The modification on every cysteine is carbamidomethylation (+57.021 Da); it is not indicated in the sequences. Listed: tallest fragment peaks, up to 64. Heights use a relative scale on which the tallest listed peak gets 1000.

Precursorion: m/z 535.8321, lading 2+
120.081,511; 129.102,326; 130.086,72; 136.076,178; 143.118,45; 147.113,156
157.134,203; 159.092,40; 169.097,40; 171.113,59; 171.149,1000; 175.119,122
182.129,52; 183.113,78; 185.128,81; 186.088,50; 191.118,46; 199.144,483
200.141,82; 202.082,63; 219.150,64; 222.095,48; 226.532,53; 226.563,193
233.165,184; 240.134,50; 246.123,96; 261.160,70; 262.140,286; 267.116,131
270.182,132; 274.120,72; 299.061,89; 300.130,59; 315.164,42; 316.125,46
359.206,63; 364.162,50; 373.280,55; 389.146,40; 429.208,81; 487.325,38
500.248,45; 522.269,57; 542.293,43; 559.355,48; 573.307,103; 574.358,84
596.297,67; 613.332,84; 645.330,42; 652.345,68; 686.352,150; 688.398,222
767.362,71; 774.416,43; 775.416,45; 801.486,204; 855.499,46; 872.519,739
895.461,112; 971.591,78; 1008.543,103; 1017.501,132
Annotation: 147.113 = y1 +K, 373.280 = y3 +LL, 487.325 = y4 +N, 574.358 = y5 +S, 688.398 = y6 +N, 801.486 = y7 +L, 872.519 = y8 +A, 971.591 = y9 +V, 199.144 = b2 +VV, 270.182 = b3 +A, 129.102 = y1-H2O, 130.086 = y1-NH3, 855.499 = y8-NH3, 171.149 = a2, 143.118 = internal VA-CO, 157.134 = internal AL-CO, 171.113 = internal VA, 185.128 = internal AL, 202.082 = internal NS, 315.164 = internal LNS, 316.125 = internal NSN, 429.208 = internal LNSN
Best candidate: VVALNSNLLK, very high
Chemical formula: C48H87N13O14
Theoretical neutral mass: 1069.6495 Da
Explained intensity: 52%
Cleavages seen: 8 of 9
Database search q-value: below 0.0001
Species: Fervidobacterium pennivorans
Neutral mass: 1069.650 Da

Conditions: In terms of species, the sample is from Fervidobacterium pennivorans DSM 9078. Sample details: strain: DSM 9078; genome: CP003260. The proteins had been digested by trypsin. Acquired on Orbitrap Exploris 480.